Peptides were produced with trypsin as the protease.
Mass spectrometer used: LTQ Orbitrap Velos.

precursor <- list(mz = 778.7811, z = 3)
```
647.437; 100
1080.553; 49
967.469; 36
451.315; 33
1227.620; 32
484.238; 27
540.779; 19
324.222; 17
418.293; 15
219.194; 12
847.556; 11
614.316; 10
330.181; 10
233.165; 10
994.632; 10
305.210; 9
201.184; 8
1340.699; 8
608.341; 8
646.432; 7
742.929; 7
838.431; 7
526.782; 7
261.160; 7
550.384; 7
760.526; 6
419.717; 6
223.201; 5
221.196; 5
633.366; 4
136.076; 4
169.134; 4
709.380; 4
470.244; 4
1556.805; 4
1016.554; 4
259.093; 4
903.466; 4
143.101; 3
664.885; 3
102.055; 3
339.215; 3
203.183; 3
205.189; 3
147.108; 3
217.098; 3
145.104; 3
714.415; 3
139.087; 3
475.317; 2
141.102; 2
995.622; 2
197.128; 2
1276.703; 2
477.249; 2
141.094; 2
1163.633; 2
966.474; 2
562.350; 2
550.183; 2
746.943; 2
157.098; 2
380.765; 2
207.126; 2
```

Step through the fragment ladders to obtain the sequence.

Since the precursor at m/z 778.7811 has charge 3+, its neutral mass is 2333.321 Da.

Starting from water plus a proton (19.018), the y series reads from the C-terminus:
y1 451.315: +432.297 = K(+304.21)
y2 550.384: +99.069 = V
y3 647.437: +97.053 = P
y4 760.526: +113.089 = L/I
y5 847.556: +87.030 = S
y6 994.632: +147.076 = F
MH+ minus the last y ion: 1339.70 = a gap (residues unknown)

From the N-terminus, the b series, with one proton (1.007) as its origin:
b1 418.293: +417.286 = L/I with the terminal +304.21
b2 475.317: +57.024 = G
b3 562.350: +87.033 = S
b4 709.380: +147.030 = M(+15.99)
b5 838.431: +129.051 = E
b6 967.469: +129.038 = E
b7 1080.553: +113.084 = L/I
b8 1227.620: +147.067 = F
b9 1340.699: +113.079 = L/I

The match is [iTRAQ8plex]-IGSM[Oxidation]EEIFLFSLPVK[iTRAQ8plex] (calculated mass 2333.317 Da). The ladders do not distinguish L from I.

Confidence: 99%
Annotation: 451.315 is y1; 550.384 is y2; 647.437 is y3; 324.222 is y3²⁺; 760.526 is y4; 380.765 is y4²⁺; 847.556 is y5; 994.632 is y6; 418.293 is b1; 475.317 is b2; 562.350 is b3; 709.380 is b4; 838.431 is b5; 967.469 is b6; 1080.553 is b7; 1227.620 is b8; 1340.699 is b9; 903.466 is b6-CH4SO; 1016.554 is b7-CH4SO; 1276.703 is b9-CH4SO; 1556.805 is b11-H2O; 169.134 is PV-CO internal; 197.128 is PV internal; 233.165 is IF-CO internal; 259.093 is EE internal; 261.160 is IF internal; 102.055 is imm. E; 305.210 is intact tag